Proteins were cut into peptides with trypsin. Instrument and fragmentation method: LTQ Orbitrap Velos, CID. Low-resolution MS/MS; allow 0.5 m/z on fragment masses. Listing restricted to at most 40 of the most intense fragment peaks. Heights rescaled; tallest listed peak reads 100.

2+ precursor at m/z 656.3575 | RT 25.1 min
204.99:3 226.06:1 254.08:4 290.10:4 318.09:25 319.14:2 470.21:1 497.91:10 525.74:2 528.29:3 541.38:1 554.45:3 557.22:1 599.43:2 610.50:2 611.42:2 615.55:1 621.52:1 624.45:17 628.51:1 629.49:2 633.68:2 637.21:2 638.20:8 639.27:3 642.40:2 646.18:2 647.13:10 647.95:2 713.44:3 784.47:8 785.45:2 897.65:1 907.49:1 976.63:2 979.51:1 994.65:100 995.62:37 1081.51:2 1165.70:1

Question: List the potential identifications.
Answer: M[Oxidation]GIPIAATAHSVK, probability 0.99

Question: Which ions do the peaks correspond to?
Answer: 204.99 (b2), 290.10 (a3), 318.09 (b3), 497.91 (y10++), 528.29 (b5), 541.38 (y5), 554.45 (y11++), 624.45 (y6-H2O), 647.13 (precursor-H2O++), 713.44 (y7), 784.47 (y8), 785.45 (y8 iso1), 976.63 (y10-H2O), 979.51 (b10), 994.65 (y10), 995.62 (y10 iso1)